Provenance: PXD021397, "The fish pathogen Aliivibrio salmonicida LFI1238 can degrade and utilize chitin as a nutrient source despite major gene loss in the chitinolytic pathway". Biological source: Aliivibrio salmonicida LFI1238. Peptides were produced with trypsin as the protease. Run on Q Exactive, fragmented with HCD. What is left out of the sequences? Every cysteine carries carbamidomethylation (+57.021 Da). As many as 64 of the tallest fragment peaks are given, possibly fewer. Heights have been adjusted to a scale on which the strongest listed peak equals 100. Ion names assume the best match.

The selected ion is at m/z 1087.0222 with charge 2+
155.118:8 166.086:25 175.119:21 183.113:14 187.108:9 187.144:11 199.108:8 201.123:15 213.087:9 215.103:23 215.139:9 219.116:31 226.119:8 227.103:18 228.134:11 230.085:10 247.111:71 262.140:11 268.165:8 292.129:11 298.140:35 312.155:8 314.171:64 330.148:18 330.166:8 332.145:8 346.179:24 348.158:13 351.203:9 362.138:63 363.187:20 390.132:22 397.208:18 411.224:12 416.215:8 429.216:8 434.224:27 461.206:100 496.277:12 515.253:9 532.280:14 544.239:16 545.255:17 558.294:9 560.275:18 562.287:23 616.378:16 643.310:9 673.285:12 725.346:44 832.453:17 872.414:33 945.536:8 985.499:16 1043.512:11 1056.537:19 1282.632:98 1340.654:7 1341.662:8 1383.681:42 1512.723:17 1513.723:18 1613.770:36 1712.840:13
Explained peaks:
m/z 262.140: y2
m/z 363.187: y3
m/z 434.224: y4
m/z 562.287: y5
m/z 725.346: y6
m/z 872.414: y7
m/z 985.499: y8
m/z 1056.537: y9
m/z 1282.632: y11
m/z 1383.681: y12
m/z 1512.723: y13
m/z 1613.770: y14
m/z 1712.840: y15
m/z 215.103: b2
m/z 314.171: b3
m/z 461.206: b4
m/z 560.275: b5
m/z 416.215: y4-H2O
m/z 545.255: y5-NH3
m/z 397.208: b4-CH4SO
m/z 496.277: b5-CH4SO
m/z 643.310: b6-H2O
m/z 187.108: a2
m/z 532.280: a5
m/z 183.113: internal-VT-H2O
m/z 199.108: internal-TP
m/z 201.123: internal-VT
m/z 219.116: internal-VM(ox)-CO
m/z 227.103: internal-PE
m/z 247.111: internal-VM(ox)
m/z 292.129: internal-YQ
m/z 298.140: internal-PEA
m/z 312.155: internal-VTE-H2O
m/z 330.148: internal-M(ox)VT-H2O
m/z 330.166: internal-VTE
m/z 332.145: internal-TET
m/z 346.179: internal-VM(ox)V
m/z 348.158: internal-M(ox)VT
m/z 362.138: internal-DVM(ox)
m/z 411.224: internal-PEAL
m/z 558.294: internal-PEALF
m/z 1513.723: y13 iso1
Peptide: VDVM(ox)VTETPEALFYQATDK
P(correct): 99%
Modifications: oxidation on M4; Calculated monoisotopic mass: 2172.0297 Da; Matched intensity: 80%; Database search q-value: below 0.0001; Species: Aliivibrio salmonicida